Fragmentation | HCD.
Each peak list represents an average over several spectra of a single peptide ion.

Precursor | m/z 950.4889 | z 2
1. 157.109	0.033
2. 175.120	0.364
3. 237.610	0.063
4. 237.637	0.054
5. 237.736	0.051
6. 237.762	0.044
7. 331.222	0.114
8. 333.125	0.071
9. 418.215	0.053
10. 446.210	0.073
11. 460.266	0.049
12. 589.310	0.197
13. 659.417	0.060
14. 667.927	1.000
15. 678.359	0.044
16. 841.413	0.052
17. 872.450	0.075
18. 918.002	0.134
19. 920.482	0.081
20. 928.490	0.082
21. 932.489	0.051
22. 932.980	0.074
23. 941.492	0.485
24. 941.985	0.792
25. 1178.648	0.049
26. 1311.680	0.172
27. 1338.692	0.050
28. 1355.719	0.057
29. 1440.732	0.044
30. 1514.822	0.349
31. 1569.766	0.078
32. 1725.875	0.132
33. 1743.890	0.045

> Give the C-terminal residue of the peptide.
The residue is arginine (R).

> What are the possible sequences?
* MSNLVTSVVKHDEERR - high

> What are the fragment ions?
157.109 -> y1-H2O; 175.120 -> y1; 331.222 -> y2; 333.125 -> b3; 418.215 -> a4; 446.210 -> b4; 460.266 -> y3; 589.310 -> y4; 678.359 -> y11²⁺; 941.492 -> precursor-H2O²⁺; 941.985 -> precursor-NH3²⁺; 1178.648 -> b11-H2O; 1311.680 -> b12; 1338.692 -> y11-NH3; 1355.719 -> y11; 1440.732 -> b13; 1569.766 -> b14; 1725.875 -> b15

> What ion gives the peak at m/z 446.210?
m/z 446.210 is identified as b4, representing the first 4 residues (MSNL), charge 1+.

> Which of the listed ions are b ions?
b3, b4, b12, b13, b14 and b15.

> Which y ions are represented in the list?
y1, y2, y3, y4 and y11.